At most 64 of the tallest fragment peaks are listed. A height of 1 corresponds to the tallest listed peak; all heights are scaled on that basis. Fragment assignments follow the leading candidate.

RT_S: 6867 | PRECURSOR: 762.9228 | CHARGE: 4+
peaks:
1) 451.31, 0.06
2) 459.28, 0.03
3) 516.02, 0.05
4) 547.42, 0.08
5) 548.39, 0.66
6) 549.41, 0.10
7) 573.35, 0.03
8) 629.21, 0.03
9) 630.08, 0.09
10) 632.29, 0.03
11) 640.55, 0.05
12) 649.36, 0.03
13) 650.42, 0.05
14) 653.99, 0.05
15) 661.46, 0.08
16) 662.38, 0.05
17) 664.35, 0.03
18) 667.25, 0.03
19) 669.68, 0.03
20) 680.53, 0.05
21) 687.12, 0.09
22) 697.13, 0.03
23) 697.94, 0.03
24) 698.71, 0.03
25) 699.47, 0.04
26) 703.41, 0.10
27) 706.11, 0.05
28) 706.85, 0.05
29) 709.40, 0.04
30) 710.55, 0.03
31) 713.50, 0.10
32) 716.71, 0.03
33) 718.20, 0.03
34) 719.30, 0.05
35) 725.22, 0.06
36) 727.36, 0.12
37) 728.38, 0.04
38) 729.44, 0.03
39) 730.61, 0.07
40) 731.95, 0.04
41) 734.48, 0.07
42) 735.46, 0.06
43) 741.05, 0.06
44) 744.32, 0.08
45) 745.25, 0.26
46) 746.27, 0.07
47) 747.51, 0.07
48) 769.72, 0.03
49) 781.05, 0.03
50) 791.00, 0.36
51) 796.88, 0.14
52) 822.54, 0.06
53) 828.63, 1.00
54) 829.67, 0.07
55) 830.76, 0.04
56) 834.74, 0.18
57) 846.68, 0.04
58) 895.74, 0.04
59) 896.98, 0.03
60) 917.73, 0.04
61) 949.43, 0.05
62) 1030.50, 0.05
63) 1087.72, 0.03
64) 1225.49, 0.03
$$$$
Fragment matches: y1 451.31, y2 548.39, y2 iso1 549.41, b9^2 630.08, y3 661.46, b10^2 703.41, y4-18 744.32, y12^2 822.54, b5-18 828.63, b5-18 iso1 829.67
Sequences that fit:
1. (+304.21)-N(+0.98)LEALALDLM(+15.99)EPEQAVDLTLPK(+304.21) [0.85]
Elemental formula: C123[13C]14H228N26[15N]4O44S
Calculated monoisotopic mass: 3047.6598 Da
Precursor mass error: +0.8 ppm
Cleavages seen: 5 of 21
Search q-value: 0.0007
Protein: X-ray repair cross-complementing protein 6 (XRCC6, P12956)
Observed mass: 3047.662 Da

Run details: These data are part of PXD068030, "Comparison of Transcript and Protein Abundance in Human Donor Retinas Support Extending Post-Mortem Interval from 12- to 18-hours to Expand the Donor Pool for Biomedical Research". The sample is from Homo sapiens. Sample conditions: material: retina (macular punch inferior to fovea); mixed in multiplex: post-mortem interval 12 h and 18 h, 7 donors; fraction: high pH fraction 26% acetonitrile. The digestion used trypsin. Precursors were fragmented using CID; instrument: Orbitrap Eclipse. Expect fragment mass errors of up to 0.5 m/z.